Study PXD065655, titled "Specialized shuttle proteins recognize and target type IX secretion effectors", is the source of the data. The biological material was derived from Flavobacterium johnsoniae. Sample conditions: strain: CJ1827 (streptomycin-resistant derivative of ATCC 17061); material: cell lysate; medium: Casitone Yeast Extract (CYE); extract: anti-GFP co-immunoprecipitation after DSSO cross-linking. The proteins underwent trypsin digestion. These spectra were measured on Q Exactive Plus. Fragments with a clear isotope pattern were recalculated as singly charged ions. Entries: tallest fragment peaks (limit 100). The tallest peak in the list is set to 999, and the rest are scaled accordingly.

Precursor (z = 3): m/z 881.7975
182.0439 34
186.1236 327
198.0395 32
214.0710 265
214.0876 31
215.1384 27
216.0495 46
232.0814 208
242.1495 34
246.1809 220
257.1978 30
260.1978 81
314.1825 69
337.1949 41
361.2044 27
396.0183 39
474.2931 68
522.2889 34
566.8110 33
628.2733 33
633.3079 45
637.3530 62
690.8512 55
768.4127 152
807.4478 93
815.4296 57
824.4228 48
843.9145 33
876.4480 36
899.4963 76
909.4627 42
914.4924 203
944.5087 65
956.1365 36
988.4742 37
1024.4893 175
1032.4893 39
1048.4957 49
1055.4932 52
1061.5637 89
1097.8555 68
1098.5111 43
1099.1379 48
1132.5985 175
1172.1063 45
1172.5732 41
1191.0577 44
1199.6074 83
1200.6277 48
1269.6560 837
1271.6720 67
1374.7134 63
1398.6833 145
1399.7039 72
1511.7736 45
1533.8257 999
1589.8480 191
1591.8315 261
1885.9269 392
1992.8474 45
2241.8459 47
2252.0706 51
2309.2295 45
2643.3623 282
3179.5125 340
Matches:
* (cam)-KVQLSDSVFAIEPNNHAVYLDVK	0.45
* K(cam)VQLSDSVFAIEPNNHAVYLDVK	0.40
These differ only in where the modification sits.
Protein: Large ribosomal subunit protein uL4 (rplD, A5FMY0) | Residues: 16-38 | Species: Flavobacterium johnsoniae | Neutral mass: 2642.371 Da
Ion assignments (first sequence):
246.1809,y2
361.2044,y3
474.2931,y4
637.3530,y5
807.4478,y7
944.5087,y8
1269.6560,y11
1398.6833,y12
1511.7736,y13
186.1236,b1
815.4296,b7
914.4924,b8
1061.5637,b9
1132.5985,b10
566.8110,b10++
1374.7134,b12
1199.6074,b21++
690.8512,y12-H2O++
522.2889,b9-H2O++
257.1978,a2
2643.3623,parent
633.3079,PNNHAV internal